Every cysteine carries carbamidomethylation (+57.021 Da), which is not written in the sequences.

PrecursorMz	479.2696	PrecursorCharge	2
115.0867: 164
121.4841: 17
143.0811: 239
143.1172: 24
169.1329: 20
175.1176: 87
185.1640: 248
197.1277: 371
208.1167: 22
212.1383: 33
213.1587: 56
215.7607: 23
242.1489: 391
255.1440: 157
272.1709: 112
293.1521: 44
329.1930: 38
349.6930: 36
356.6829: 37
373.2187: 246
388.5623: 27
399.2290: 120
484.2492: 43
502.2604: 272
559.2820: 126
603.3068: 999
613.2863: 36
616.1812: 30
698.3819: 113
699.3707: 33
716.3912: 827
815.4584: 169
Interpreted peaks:
175.12 y1
272.17 y2
373.22 y3
502.26 y4
603.31 y5
716.39 y6
815.46 y7
143.08 b2
242.15 b3
255.14 y2-17
484.25 y4-18
293.15 y5-18^2+
698.38 y6-18
699.37 y6-17
349.69 y6-18^2+
399.23 y7-18^2+
115.09 a2
185.16 internal VL-28
213.16 internal VL
Possible sequences:
* AAVLTETPR 99%
Modifications: none | Monoisotopic mass: 956.5291 Da | Explained intensity: 84% | Backbone bonds with an ion: 7 of 8 | Protein match: Ubiquitin carboxyl-terminal hydrolase 38 (USP38, Q8NB14) | Organism: Homo sapiens | Precursor neutral mass: 956.525 Da

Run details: Sample organism: Homo sapiens. Proteins were subjected to digestion with trypsin. Spectra were acquired by HCD fragmentation.